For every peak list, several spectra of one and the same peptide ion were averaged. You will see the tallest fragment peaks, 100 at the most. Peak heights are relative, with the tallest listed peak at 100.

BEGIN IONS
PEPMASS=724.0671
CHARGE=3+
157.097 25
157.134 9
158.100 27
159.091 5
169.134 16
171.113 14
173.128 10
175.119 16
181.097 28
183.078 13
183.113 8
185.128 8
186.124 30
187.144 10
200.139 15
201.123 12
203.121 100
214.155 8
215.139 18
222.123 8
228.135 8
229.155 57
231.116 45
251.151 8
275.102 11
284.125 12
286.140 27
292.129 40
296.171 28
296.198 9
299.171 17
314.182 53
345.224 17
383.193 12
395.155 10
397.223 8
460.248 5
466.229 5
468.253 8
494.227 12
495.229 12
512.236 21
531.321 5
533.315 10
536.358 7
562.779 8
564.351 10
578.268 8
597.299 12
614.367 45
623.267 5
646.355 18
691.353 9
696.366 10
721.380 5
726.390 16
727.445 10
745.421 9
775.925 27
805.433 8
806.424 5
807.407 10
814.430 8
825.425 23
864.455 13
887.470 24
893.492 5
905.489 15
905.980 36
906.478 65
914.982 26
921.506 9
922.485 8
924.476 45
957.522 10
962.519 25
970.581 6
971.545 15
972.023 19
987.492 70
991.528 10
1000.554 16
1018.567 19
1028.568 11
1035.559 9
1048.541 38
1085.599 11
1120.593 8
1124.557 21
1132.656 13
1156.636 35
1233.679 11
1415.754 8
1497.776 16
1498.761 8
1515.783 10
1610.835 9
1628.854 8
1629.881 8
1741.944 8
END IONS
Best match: GKQPGEVEVPVIGGHSGVTILP
Match probability: 0.99
Could also be: none
Mods: none | Elemental formula: C97H160N26O30 | Calculated mass: 2169.1794 Da | Matched intensity: 33% | Backbone bonds with an ion: 12 of 21 | Protein match: Malate dehydrogenase (mdh, P61889) | Position in protein: 163-184 | Residues whose order the peaks leave open: G1-K2, P4-G5, E8-V9, P10-V11, G13-G17, L21-P22
Matched peaks: 906.478 (b19-H2O^2 13C), 229.155 (y2), 314.182 (b3), 924.476 (b9), 905.980 (b19-H2O^2), 186.124 (b2), 296.171 (b3-H2O), 286.140 (int GEV), 914.982 (b19^2), 962.519 (b20-H2O^2), 512.236 (int PGEVE), 864.455 (b18^2), 597.299 (b6), 383.193 (int PGEV), 284.125 (int PGE), 1085.599 (parent^2), 1233.679 (b12), 696.366 (b7), 807.407 (b8-H2O), 296.198 (int VPV), 1610.835 (b17-H2O), 1628.854 (b17), 1120.593 (b11), 1741.944 (y18-H2O), 228.135 (int IGG), 468.253 (b5), 1629.881 (b17 13C), 460.248 (y10-H2O^2)

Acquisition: organism=Escherichia coli. Precursor fragmentation: HCD.